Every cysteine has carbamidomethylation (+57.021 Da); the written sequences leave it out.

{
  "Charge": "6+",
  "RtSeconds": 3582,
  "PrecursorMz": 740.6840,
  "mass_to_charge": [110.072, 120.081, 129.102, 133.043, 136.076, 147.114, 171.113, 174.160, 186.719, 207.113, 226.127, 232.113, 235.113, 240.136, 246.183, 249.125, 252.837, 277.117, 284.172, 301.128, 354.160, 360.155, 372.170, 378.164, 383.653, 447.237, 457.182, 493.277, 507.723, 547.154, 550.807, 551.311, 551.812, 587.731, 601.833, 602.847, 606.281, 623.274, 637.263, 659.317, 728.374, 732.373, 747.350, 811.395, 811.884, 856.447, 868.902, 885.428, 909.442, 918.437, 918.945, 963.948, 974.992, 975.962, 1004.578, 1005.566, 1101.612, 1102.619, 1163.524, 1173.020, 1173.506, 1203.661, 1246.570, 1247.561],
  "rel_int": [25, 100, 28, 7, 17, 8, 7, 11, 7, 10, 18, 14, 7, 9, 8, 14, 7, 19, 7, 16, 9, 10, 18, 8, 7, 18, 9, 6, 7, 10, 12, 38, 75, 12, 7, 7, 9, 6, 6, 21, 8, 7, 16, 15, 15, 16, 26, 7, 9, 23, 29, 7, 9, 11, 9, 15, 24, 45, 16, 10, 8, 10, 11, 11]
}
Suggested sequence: AYHPHCFTCVVCARPLEGTSFIVDQANRPHCVPDYHK (very likely, 90%)
Mods: only the fixed ones; Formula: C194H288N58O55S4; Intensity explained: 46%; Cleavages seen: 16 of 36
Annotated peaks: 120.081 = imm(F) | 918.945 = y15 2+ isotope | 129.102 = y1-H2O | 868.902 = y14 2+ | 110.072 = imm(H) | 918.437 = y15 2+ | 659.317 = y5 | 372.170 = b3 | 447.237 = y3 | 136.076 = imm(Y) | 1163.524 = b20-H2O 2+ | 747.350 = y12 2+ | 811.395 = y13 2+ | 587.731 = b9 2+ | 207.113 = a2 | 974.992 = y16 2+ | 354.160 = b3-H2O | 606.281 = b5 | 909.442 = y15-H2O 2+ | 147.114 = y1 | 133.043 = imm(C(cam)) | 235.113 = b4 2+ | 507.723 = b8 2+ | 383.653 = b6 2+ | 284.172 = y2 | 637.263 = b10 2+

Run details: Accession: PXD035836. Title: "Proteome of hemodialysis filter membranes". The biological material was derived from Homo sapiens. Sample conditions: material: hemodialysis membrane eluate; clinical group: end stage renal disease; treatment: hemodialysis; extract: chaotropic buffer elution; time: day 5; method: Orbitrap Exploris 480 with FAIMS. Protease used: trypsin. The method of fragmentation was HCD.